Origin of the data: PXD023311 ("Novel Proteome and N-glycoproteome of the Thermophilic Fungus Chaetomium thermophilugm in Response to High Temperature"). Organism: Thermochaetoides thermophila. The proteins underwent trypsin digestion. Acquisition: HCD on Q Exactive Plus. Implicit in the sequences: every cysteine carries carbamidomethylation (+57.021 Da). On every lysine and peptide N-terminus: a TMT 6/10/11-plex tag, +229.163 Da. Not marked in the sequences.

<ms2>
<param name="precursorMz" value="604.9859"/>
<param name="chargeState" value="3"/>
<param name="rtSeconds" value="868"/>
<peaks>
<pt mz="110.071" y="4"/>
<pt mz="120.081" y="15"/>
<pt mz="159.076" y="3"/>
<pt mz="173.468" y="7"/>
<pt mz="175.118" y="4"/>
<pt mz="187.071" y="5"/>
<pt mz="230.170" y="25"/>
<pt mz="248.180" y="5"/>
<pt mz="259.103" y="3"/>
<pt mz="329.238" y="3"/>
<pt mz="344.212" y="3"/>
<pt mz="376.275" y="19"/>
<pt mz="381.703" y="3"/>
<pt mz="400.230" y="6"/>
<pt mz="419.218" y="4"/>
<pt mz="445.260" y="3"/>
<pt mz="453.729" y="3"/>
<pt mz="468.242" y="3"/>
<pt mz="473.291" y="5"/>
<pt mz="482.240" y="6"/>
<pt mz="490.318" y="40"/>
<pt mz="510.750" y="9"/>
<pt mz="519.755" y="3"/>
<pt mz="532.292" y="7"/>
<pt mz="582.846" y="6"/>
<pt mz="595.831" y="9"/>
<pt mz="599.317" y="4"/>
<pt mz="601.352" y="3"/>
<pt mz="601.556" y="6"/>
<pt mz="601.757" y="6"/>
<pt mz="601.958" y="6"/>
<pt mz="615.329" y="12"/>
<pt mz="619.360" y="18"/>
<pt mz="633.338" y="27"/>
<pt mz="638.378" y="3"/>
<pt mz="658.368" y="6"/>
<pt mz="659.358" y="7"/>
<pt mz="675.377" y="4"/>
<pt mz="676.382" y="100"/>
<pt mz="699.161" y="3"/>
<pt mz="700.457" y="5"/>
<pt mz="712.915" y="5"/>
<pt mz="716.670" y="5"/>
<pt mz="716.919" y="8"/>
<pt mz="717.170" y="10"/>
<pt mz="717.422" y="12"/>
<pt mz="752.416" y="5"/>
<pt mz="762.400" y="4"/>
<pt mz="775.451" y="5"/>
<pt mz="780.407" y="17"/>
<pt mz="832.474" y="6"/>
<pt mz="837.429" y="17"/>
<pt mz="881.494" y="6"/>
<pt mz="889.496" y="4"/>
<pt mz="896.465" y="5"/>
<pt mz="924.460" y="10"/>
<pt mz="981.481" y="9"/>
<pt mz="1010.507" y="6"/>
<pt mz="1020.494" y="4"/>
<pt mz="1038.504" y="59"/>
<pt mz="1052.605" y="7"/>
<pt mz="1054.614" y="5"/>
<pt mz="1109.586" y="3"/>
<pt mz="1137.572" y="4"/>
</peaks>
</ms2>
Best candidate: NTSTFGSGGVGENK (0.99)
Modified residues: only the fixed ones; Molecular formula: C71[13C]8H127N19[15N]2O27; Error: -3.3 ppm; Explained intensity: 73%; Bond coverage: 13 of 13; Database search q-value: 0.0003; Protein match: Putative GTP-binding protein (CTHT_0052700, G0SDR3); Protein positions: 345-358; Observed mass: 1811.936 Da; Stretches of unproven order: none
Annotation:
* 120.081 = immonium F
* 159.076 = internal GE-CO
* 187.071 = internal GE
* 230.170 = tag ion
* 259.103 = internal GSGG
* 344.212 = b1
* 376.275 = y1
* 445.260 = b2
* 473.291 = y2-NH3
* 490.318 = y2
* 532.292 = b3
* 599.317 = precursor-NH3+++
* 601.352 = y3-H2O
* 615.329 = b4-H2O
* 619.360 = y3
* 633.338 = b4
* 658.368 = y4-H2O
* 659.358 = y4-NH3
* 676.382 = y4
* 752.416 = a5
* 762.400 = b5-H2O
* 775.451 = y5
* 780.407 = b5
* 832.474 = y6
* 837.429 = b6
* 889.496 = y7
* 896.465 = a7
* 924.460 = b7
* 981.481 = b8
* 1010.507 = a9
* 1020.494 = b9-H2O
* 1038.504 = b9
* 1137.572 = b10